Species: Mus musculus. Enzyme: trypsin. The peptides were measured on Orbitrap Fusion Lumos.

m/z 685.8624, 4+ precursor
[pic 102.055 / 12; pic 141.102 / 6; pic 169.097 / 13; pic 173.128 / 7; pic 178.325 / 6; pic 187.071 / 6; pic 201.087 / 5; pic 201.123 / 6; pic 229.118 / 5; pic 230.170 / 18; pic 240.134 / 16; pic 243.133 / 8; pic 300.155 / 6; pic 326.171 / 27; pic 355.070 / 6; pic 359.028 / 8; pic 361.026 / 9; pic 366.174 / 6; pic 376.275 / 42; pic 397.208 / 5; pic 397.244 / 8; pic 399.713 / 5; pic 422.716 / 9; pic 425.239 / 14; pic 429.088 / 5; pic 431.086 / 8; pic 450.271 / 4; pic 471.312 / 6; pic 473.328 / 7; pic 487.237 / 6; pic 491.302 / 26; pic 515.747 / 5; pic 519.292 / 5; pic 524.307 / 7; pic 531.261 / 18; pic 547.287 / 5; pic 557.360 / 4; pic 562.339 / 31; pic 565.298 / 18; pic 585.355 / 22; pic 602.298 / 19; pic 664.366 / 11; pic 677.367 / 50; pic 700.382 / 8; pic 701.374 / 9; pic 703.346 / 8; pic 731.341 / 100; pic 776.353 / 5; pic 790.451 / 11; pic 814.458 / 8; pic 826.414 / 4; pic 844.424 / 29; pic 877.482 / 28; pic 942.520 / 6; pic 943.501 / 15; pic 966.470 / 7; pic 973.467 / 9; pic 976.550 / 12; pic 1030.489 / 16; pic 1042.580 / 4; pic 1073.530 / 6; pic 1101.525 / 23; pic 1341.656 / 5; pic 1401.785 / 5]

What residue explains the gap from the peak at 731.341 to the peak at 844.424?
gap=113.083; residue=leucine or isoleucine (L/I); residue mass=113.084

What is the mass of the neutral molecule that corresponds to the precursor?
M = (m/z − 1.00728) × 4 = 2739.420 Da.

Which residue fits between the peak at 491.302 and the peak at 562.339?
The match is alanine (A): gap 71.037, residue mass 71.037.

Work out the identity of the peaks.
376.275 = y1, 491.302 = y2, 562.339 = y3, 677.367 = y4, 790.451 = y5, 877.482 = y6, 976.550 = y7, 531.261 = b3, 602.298 = b4, 731.341 = b5, 844.424 = b6, 973.467 = b7, 1030.489 = b8, 1101.525 = b9, 826.414 = b6-H2O, 703.346 = a5, 1073.530 = a9, 141.102 = int. AP-CO, 169.097 = int. AP, 173.128 = int. SL-CO, 187.071 = int. AD, 201.087 = int. AE, 201.123 = int. SL, 229.118 = int. LD, 240.134 = int. APA, 243.133 = int. EI, 300.155 = int. IEG, 326.171 = int. PLD, 397.208 = int. APLD, 425.239 = int. PLDV, 450.271 = int. PAAPL, 524.307 = int. PLDVV, 565.298 = int. PAAPLD, 102.055 = imm. E, 230.170 = intact tag

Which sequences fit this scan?
(tmt)-DADAEIEGAPAAPLDVVSLDAN(deam)K(tmt)
Conf.: 0.99

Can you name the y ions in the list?
y1, y2, y3, y4, y5, y6 and y7.

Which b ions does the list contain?
b3, b4, b5, b6, b7, b8 and b9.

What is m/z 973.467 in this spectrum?
The identity of the m/z 973.467 peak is b7: the first 7 residues (DADAEIE), charge 1+.